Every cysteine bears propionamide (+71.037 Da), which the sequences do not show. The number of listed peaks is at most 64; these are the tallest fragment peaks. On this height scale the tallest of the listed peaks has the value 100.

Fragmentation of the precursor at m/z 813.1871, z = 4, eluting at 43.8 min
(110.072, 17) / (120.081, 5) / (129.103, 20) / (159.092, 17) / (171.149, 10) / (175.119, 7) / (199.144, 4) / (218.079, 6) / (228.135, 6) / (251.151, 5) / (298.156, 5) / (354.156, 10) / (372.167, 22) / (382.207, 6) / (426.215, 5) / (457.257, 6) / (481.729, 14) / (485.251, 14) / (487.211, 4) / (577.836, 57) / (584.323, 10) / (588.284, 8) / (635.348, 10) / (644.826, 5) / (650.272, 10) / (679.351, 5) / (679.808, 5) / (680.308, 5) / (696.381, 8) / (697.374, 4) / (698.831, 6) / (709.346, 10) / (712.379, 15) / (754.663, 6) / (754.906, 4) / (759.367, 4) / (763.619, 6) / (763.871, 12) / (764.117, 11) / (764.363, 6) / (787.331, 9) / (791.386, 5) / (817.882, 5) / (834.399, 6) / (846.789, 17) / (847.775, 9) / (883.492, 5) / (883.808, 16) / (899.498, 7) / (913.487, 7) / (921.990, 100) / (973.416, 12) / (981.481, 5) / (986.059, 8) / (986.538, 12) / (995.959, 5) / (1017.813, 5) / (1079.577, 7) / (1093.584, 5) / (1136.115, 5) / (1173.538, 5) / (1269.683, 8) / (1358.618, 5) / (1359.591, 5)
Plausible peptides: {"FSHLVQPGLNWKPTFIDDVRPVNVESVR": "fairly confident, 90%"}
Modified residues: none; Molecular formula: C149H229N41O41; Share of listed intensity explained: 55%
Peaks accounted for: immonium H 110.072 | immonium F 120.081 | immonium W 159.092 | y1 175.119 | int. VQ 228.135 | int. HL 251.151 | b3-H2O 354.156 | b3 372.167 | int. VQPG 382.207 | a4 457.257 | b4 485.251 | y10++ 577.836 | b5 584.323 | y11++ 635.348 | int. PGLNWK 696.381 | b6 712.379 | y26++++ 754.663 | y22+++ 846.789 | y8 899.498 | y16-NH3++ 913.487 | y16++ 921.990 | b10 1093.584 | y11 1269.683
Probably mixed in: VVPPGTGICHQVNLEYLGQTVWHSDESGR [z=4] - b2 199.144 | y6 650.272 | y7 787.331 | y8 973.416 | y12 1358.618

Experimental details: enzyme=trypsin. The spectra were recorded on Q Exactive.